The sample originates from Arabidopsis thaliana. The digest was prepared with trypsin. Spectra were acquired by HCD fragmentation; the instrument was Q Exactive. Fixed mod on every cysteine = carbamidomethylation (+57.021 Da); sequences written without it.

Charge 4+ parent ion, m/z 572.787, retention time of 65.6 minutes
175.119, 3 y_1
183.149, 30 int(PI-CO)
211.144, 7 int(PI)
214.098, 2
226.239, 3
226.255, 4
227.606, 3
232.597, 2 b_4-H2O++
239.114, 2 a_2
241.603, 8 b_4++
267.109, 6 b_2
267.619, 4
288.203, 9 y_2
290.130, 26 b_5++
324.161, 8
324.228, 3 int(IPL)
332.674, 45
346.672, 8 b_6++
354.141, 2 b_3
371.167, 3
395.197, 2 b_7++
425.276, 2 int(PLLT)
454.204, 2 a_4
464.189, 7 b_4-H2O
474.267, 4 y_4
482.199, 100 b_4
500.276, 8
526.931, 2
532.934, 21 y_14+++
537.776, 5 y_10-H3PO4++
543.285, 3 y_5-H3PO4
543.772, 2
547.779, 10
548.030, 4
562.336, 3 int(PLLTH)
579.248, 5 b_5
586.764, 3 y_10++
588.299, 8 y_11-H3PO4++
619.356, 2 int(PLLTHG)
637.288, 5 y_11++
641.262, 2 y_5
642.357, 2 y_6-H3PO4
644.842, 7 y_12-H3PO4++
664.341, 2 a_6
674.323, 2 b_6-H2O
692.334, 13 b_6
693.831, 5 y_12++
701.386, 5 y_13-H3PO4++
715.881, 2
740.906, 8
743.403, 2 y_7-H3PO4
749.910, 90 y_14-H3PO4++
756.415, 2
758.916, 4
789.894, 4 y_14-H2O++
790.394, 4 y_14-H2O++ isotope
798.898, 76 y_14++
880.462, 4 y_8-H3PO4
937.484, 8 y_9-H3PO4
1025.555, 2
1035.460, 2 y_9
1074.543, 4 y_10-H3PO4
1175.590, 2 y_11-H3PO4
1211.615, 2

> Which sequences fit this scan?
HESQPIPLLTHGHTVS(+79.97)GEIR [firm, 98%]

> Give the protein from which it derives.
Cellulose synthase A catalytic subunit 1 [UDP-forming] (CESA1, O48946), residues 137 to 156; the same sequence is also encoded elsewhere (other genes: 1).

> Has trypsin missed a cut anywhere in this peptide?
None were missed.